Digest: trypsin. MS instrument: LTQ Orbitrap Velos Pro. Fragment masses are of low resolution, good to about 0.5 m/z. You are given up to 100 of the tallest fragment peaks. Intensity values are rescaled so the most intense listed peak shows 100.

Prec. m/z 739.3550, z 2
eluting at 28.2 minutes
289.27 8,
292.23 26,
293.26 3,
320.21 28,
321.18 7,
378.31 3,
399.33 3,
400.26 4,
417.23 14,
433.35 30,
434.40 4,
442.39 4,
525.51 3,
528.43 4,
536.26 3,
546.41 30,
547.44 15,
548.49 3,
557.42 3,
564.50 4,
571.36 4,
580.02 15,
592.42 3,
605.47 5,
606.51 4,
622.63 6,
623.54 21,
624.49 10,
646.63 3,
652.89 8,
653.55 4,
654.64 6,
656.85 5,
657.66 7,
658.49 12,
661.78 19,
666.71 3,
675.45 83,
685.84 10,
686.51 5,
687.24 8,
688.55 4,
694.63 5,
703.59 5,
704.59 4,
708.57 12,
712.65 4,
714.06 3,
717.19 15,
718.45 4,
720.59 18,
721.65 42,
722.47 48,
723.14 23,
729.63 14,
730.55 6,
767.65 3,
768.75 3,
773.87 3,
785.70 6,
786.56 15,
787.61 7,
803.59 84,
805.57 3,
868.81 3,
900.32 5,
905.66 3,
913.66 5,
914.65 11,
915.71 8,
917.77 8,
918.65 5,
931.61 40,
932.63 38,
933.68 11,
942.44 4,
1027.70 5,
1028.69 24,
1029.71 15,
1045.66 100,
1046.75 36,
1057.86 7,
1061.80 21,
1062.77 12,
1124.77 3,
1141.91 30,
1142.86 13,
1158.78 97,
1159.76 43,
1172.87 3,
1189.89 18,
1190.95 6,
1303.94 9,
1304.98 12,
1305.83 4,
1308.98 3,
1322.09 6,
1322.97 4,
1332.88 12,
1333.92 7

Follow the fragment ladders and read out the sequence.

For the precursor at m/z 739.3550 in charge state 2+, the neutral mass is 1476.695 Da.

y series (read from the C-terminus; start 19.018, water plus a proton):
y2 289.27: +270.25 = a mass that would fit N + R
y3 417.23: +127.96 = K/Q
y4 546.41: +129.18 = E
y5 675.45: +129.04 = E
y7 931.61: +256.16 = possibly K/Q + K/Q
y8 1045.66: +114.05 = N
y9 1158.78: +113.12 = L/I
Step from the final y ion to the whole peptide (MH+): 318.92 = a mass that would fit R + Y

Reading the b ions from the N-terminus, with a proton (1.007) as the start:
b2 320.21: +319.20 = a mass that would fit R + Y
b3 433.35: +113.14 = L/I
b(n) 1061.80: +628.45 = unidentified residues
b(n) 1189.89: +128.09 = K/Q
b(n) 1303.94: +114.05 = N
Delta (MH+ - H2O - last b): 155.75 = R

The steps fix {319.20}LN{256.16}EE(K/Q)NR, where a mass stands for residues that they leave open. Leu and Ile weigh the same, so both are written L.

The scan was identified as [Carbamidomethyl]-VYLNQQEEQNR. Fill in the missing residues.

The gap of 319.20 is [Carbamidomethyl]-VY, calculated 319.153.
The gap of 256.16 is QQ, calculated 256.117.
Peptide mass: 1476.696 Da (calculated).

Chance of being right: 0.90
Labelled peaks:
m/z 289.27: y2
m/z 292.23: a2
m/z 320.21: b2
m/z 399.33: y3-18
m/z 417.23: y3
m/z 433.35: b3
m/z 434.40: b3 M+1
m/z 528.43: y4-18
m/z 546.41: y4
m/z 580.02: y9^2+
m/z 658.49: b5-17 or y5-17
m/z 661.78: y10^2+
m/z 675.45: y5
m/z 786.56: b6-17 or y6-17
m/z 803.59: y6 or b6
m/z 913.66: y7-18
m/z 914.65: b7-18 or y7-17
m/z 931.61: y7
m/z 1027.70: y8-18
m/z 1028.69: y8-17
m/z 1029.71: y8-17 M+1
m/z 1045.66: y8
m/z 1046.75: y8 M+1
m/z 1061.80: b8
m/z 1062.77: b8 M+1
m/z 1158.78: y9
m/z 1159.76: y9 M+1
m/z 1189.89: b9
m/z 1190.95: b9 M+1
m/z 1303.94: b10